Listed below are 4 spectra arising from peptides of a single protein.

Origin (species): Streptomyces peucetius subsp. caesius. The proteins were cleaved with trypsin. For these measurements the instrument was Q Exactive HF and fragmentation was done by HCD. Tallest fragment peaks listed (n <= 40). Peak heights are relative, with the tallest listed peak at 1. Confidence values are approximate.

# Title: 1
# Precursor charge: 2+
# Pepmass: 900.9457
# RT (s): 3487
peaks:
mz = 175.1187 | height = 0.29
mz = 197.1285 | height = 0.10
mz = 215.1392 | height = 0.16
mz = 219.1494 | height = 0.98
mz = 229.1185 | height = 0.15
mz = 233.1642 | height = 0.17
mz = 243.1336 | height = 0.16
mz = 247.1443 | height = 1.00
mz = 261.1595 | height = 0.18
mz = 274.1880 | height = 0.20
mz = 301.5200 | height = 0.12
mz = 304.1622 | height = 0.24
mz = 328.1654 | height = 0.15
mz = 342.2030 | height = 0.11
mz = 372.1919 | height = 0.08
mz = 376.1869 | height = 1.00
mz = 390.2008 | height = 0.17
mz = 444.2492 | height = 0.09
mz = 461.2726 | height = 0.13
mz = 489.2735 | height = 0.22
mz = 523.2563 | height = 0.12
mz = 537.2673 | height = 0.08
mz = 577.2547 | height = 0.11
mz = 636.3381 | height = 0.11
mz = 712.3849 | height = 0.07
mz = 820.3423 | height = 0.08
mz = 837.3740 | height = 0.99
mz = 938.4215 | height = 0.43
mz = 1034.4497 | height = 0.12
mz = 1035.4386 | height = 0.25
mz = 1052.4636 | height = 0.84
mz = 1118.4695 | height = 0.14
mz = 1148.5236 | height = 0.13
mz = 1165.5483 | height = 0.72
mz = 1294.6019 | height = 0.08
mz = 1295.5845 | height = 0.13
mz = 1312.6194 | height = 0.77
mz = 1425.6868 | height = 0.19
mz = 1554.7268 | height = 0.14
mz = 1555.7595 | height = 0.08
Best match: FVEIFLNTPYSGEER (prob. 0.99)
What each peak is: 175.12 = y1 | 215.14 = int. EI-28 | 219.15 = a2 | 229.12 = int. VE | 233.16 = int. IF-28 | 243.13 = int. EI | 247.14 = b2 | 261.16 = int. IF | 304.16 = y2 | 342.20 = int. VEI | 372.19 = int. EIF-18 | 376.19 = b3 | 390.20 = int. EIF | 461.27 = a4 | 489.27 = b4 | 577.25 = y5 | 636.34 = b5 | 820.34 = y7-17 | 837.37 = y7 | 938.42 = y8 | 1034.45 = y9-18 | 1035.44 = y9-17 | 1052.46 = y9 | 1148.52 = y10-17 | 1165.55 = y10 | 1294.60 = y11-18 | 1295.58 = y11-17 | 1312.62 = y11 | 1425.69 = y12

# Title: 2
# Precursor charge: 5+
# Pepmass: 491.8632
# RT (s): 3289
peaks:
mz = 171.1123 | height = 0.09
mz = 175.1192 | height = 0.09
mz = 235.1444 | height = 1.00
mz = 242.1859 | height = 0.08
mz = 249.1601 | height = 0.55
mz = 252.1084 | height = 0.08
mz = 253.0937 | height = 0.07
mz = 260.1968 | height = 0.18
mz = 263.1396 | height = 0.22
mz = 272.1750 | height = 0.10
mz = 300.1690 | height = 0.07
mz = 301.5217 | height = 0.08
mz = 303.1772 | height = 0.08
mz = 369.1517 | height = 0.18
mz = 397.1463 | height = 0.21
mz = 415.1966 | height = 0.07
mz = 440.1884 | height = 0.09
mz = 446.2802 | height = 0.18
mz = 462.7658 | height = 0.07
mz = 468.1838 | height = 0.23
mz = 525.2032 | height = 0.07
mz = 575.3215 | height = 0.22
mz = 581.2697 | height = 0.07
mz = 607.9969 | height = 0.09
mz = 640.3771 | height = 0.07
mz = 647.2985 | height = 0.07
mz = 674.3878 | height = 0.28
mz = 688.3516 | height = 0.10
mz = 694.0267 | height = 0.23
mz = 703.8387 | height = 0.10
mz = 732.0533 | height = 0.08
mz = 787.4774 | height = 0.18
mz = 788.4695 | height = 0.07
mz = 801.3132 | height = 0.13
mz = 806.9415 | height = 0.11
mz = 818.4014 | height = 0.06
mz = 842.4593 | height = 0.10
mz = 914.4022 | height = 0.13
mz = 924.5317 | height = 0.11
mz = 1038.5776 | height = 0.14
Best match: VYLGSDHAGFELKNHLVEWLK (prob. 0.99)
What each peak is: 171.11 = int. LG | 235.14 = a2 | 242.19 = y2-18 | 252.11 = int. NH | 253.09 = int. DH | 260.20 = y2 | 263.14 = b2 | 272.18 = int. WL-28 | 300.17 = int. WL | 397.15 = int. GSDH | 415.20 = int. VEW | 446.28 = y3 | 462.77 = y7^2 | 575.32 = y4 | 640.38 = y10^2 | 674.39 = y5 | 694.03 = y18^3 | 787.48 = y6 | 806.94 = y13^2 | 842.46 = y14^2 | 924.53 = y7 | 1038.58 = y8

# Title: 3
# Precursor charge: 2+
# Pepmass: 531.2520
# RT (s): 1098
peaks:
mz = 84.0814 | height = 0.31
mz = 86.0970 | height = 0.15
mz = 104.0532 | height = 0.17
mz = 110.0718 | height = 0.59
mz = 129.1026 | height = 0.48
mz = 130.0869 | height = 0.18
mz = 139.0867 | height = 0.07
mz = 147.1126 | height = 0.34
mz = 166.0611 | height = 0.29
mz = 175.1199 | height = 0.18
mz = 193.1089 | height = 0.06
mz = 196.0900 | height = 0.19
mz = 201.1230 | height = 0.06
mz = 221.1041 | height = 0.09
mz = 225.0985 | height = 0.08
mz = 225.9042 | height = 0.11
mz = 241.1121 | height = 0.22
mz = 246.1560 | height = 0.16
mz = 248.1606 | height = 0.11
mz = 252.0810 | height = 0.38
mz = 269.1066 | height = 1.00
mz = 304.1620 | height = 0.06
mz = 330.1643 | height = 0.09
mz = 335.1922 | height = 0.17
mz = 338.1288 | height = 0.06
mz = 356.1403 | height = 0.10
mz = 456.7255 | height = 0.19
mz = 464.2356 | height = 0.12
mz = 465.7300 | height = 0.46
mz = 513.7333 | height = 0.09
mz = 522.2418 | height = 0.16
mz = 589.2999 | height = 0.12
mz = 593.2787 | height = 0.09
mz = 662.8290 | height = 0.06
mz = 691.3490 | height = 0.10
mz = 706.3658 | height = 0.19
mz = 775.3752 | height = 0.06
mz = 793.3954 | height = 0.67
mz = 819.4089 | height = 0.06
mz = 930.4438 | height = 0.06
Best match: MHSLEESTK (prob. 0.99)
What each peak is: 84.08 = Imm-K-17 | 86.10 = Imm-L/I | 104.05 = Imm-M | 110.07 = Imm-H | 129.10 = y1-18 | 130.09 = y1-17 | 147.11 = y1 | 201.12 = int. SL | 225.10 = int. HS | 241.11 = a2 | 248.16 = y2 | 269.11 = b2 | 330.16 = int. SLE | 335.19 = y3 | 338.13 = b3-18 | 356.14 = b3 | 456.73 = y8-18^2 | 464.24 = y4 | 465.73 = y8^2 | 522.24 = parent-18^2 | 593.28 = y5 | 706.37 = y6 | 793.40 = y7 | 930.44 = y8

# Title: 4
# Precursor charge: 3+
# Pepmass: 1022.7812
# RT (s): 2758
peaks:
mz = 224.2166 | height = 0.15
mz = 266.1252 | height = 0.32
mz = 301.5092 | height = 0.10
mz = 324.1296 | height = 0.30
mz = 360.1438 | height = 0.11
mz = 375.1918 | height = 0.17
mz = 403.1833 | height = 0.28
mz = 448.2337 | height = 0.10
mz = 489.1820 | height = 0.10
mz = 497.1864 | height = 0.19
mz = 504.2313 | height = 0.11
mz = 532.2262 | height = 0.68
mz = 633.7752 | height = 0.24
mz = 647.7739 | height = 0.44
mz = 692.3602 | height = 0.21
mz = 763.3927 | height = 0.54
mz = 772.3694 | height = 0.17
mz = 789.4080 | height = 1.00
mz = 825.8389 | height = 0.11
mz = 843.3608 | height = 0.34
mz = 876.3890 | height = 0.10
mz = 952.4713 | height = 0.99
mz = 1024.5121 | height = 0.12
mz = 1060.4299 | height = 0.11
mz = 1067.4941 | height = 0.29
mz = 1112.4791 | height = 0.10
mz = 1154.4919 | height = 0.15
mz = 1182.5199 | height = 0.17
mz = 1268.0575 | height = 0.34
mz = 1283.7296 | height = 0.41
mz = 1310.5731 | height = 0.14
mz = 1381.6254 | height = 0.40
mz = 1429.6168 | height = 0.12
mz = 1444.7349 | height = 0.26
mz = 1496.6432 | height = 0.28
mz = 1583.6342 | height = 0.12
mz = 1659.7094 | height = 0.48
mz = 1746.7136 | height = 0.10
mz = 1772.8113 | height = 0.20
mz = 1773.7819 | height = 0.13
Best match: AHGHEPVDC(+57.02)GPHIYDAQDDYPPFC(+57.02)LR (prob. 0.99)
What each peak is: 266.13 = b3 | 324.13 = int. GHE | 375.19 = a4 | 403.18 = b4 | 448.23 = y3 | 504.23 = a5 | 532.23 = b5 | 647.77 = b12^2 | 692.36 = y5 | 772.37 = y6-17 | 789.41 = y6 | 952.47 = y7 | 1060.43 = b10 | 1067.49 = y8 | 1112.48 = y18^2 | 1182.52 = y9 | 1268.06 = y21^2 | 1310.57 = y10 | 1381.63 = y11 | 1429.62 = y24^2 | 1496.64 = y12 | 1659.71 = y13 | 1772.81 = y14

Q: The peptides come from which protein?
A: Ribose-5-phosphate isomerase B (OGH68_11975, A0ABY6I576).

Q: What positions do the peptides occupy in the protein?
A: VYLGSDHAGFELKNHLVEWLK (3-23), AHGHEPVDCGPHIYDAQDDYPPFCLR (24-49), MHSLEESTK (111-119), FVEIFLNTPYSGEER (120-134).

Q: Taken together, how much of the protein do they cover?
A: Together they cover 71 out of 162 residues (44%).